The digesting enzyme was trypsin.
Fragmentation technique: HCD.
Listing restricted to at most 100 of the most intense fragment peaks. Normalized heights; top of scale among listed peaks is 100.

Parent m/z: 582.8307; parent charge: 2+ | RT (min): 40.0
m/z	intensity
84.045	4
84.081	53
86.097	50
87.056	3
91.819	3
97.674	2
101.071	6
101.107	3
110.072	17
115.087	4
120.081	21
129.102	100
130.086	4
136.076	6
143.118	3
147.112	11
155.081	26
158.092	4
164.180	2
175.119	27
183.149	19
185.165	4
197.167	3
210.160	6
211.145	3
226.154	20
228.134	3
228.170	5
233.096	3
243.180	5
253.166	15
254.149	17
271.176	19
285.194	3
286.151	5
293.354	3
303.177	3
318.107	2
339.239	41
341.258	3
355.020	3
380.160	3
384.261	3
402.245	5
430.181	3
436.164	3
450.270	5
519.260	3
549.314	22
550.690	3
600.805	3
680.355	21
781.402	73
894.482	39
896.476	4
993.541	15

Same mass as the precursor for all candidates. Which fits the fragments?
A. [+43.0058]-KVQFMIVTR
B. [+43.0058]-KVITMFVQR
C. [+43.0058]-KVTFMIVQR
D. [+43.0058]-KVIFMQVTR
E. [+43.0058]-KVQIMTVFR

Which one? B, [+43.0058]-KVITMFVQR. Per candidate, the matched b and y ions number 4 for A, 9 for B, 6 for C, 6 for D and 4 for E.

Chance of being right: 99%
Peak assignments: y6 = 781.40, imm(K-17) = 84.08, imm(L/I) = 86.10, y7 = 894.48, y1 = 175.12, y4 = 549.31, imm(F) = 120.08, y5 = 680.36, b2 = 271.18, b2-17 = 254.15, b2-18 = 253.17, imm(Q) = 101.07, y2-17 = 286.15, y3 = 402.25, a2 = 243.18, imm(Q-17) = 84.05, y1-17 = 158.09, int TMF = 380.16, imm(K) = 101.11, int VQ = 228.13, y2 = 303.18, int TM = 233.10, b3 = 384.26